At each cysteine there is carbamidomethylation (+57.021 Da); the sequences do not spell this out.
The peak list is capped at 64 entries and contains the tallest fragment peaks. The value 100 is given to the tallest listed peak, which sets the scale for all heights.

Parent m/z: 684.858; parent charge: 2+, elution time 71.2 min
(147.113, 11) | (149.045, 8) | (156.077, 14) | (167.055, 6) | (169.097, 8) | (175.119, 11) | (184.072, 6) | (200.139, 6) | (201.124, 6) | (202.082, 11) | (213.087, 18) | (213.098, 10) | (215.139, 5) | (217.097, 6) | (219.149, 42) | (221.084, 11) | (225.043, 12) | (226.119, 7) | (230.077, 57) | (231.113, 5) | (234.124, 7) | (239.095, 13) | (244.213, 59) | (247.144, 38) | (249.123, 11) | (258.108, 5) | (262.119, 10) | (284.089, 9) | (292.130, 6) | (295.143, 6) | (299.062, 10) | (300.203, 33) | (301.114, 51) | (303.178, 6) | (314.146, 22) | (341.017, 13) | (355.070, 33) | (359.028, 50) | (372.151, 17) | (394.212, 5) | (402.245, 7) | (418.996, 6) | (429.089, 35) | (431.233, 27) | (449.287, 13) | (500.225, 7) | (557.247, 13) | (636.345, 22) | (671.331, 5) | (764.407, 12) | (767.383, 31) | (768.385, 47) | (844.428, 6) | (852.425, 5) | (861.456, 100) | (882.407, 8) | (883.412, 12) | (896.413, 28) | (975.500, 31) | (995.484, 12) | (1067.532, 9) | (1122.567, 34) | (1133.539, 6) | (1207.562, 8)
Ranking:
#1 VFFNPQSFVQR - almost certain
Chemical formula: C65H93N17O16 | Explained intensity: 30% | Cleavages seen: 8 of 10 | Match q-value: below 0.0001 | Protein: Tubulin interacting protein, putative (EHI_103790, C4LVM1) | Precursor neutral mass: 1367.701 Da | Residues whose order the peaks leave open: V1-F2, S7-F8
Identified fragments: 175.119: y1, 219.149: a2, 247.144: b2, 303.178: y2, 394.212: b3, 402.245: y3, 431.233: y7 2+, 636.345: y5, 764.407: y6, 844.428: y7-NH3, 861.456: y7, 975.500: y8, 1122.567: y9

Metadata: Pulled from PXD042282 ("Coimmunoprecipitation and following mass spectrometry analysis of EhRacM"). The sample analysed here came from Entamoeba histolytica HM-1:IMSS. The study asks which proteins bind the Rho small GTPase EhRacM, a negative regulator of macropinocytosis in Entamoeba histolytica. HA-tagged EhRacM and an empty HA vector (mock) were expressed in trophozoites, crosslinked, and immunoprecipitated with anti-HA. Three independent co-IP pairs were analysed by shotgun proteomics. Sample details: strain: HM-1:IMSS; material: trophozoites; genotype: HA-EhRacM overexpression; treatment: DSP crosslinking; medium: BIS medium; extract: anti-HA co-immunoprecipitation eluate. Cleavage enzyme: trypsin. Instrument of acquisition: Orbitrap Fusion Lumos.